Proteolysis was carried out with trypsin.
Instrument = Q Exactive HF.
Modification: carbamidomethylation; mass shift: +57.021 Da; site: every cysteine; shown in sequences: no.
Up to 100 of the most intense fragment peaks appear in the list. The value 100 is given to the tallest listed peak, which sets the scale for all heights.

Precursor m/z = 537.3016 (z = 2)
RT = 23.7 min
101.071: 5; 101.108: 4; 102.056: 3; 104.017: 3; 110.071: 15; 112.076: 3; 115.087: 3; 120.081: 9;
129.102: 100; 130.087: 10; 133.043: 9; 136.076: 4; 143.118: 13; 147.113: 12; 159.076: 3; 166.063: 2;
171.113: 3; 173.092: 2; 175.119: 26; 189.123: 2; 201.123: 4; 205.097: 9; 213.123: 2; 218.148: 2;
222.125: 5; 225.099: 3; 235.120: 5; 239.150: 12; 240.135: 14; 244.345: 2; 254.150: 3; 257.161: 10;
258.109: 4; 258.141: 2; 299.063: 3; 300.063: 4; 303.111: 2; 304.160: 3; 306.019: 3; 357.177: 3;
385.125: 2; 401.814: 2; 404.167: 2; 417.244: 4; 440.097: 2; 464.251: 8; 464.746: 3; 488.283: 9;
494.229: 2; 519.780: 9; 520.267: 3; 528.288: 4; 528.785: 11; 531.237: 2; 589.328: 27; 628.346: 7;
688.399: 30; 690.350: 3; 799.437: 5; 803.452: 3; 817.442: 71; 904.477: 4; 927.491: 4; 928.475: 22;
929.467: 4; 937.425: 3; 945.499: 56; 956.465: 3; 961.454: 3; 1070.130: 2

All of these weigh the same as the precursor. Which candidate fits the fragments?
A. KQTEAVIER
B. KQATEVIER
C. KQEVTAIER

It is C, KQEVTAIER. Matching b and y ions: 6 for A, 6 for B and 9 for C.

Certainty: secure, 99%
Assigned peaks:
- 175.119: y1 +R
- 304.160: y2 +E
- 417.244: y3 +I
- 488.283: y4 +A
- 589.328: y5 +T
- 688.399: y6 +V
- 817.442: y7 +E
- 945.499: y8 +Q
- 257.161: b2 +KQ
- 799.437: y7-H2O
- 927.491: y8-H2O
- 928.475: y8-NH3
- 464.251: y8-H2O^2+
- 239.150: b2-H2O
- 240.135: b2-NH3
- 101.108: a1
- 528.785: prec-NH3^2+
- 173.092: TA internal
- 201.123: VT internal
- 258.109: QE internal
- 357.177: QEV internal
- 101.071: immonium Q
- 102.056: immonium E